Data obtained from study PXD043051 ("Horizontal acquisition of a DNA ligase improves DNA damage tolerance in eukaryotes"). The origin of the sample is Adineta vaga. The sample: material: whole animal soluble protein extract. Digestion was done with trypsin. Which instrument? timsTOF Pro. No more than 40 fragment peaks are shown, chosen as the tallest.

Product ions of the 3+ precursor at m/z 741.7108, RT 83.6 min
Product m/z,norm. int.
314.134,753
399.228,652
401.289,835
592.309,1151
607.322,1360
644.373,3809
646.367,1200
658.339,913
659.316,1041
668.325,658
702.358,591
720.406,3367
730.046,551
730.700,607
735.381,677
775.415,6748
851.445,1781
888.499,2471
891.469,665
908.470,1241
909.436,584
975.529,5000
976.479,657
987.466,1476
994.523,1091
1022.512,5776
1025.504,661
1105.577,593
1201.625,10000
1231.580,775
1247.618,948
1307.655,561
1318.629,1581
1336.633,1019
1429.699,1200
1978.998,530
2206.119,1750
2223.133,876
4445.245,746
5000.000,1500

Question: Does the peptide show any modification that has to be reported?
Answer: No, nothing to report.

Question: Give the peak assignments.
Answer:
m/z 314.134: PES internal
m/z 401.289: y3
m/z 592.309: y10-H2O²⁺
m/z 607.322: b5
m/z 644.373: y5
m/z 658.339: y11²⁺
m/z 659.316: b12-H2O²⁺
m/z 668.325: b12²⁺
m/z 720.406: b6
m/z 775.415: y6
m/z 851.445: b7
m/z 888.499: y7
m/z 908.470: b8
m/z 975.529: y8
m/z 994.523: a9
m/z 1022.512: b9
m/z 1201.625: y10
m/z 1231.580: b11-NH3
m/z 1978.998: y17-NH3
m/z 2223.133: precursor

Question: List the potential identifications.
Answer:
1) VQHELLMGNPESIMNELIR, firm, 99%

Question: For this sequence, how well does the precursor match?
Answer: Calculated m/z: 741.7135; error: -3.7 ppm.

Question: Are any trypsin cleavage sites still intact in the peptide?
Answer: Missed cleavages: none.